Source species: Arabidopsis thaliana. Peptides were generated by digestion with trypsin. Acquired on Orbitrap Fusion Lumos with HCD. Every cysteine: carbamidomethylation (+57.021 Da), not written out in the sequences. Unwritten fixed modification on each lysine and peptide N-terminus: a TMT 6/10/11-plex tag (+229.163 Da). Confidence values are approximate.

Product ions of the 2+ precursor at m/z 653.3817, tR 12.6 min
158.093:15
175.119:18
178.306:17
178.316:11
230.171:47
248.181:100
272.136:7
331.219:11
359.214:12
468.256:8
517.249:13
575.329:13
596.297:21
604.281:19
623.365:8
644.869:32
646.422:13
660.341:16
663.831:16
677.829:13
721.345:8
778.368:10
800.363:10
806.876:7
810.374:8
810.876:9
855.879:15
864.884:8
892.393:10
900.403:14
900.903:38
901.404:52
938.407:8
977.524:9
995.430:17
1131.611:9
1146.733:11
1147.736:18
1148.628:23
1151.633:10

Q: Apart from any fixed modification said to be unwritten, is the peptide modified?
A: No modifications to list.

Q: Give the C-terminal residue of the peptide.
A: It is arginine (R).

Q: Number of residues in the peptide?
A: Length: 7 residues.

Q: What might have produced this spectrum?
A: VSEDKNR
Confidence in the match: 0.95

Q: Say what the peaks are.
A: cleaved tag (230.171); parent-NH3++ (644.869); y(1) (175.119); b(4) (660.341); y(1)-NH3 (158.093); y(3) (646.422); y(6) (977.524); y(2)-NH3 (272.136)

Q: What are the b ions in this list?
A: b4.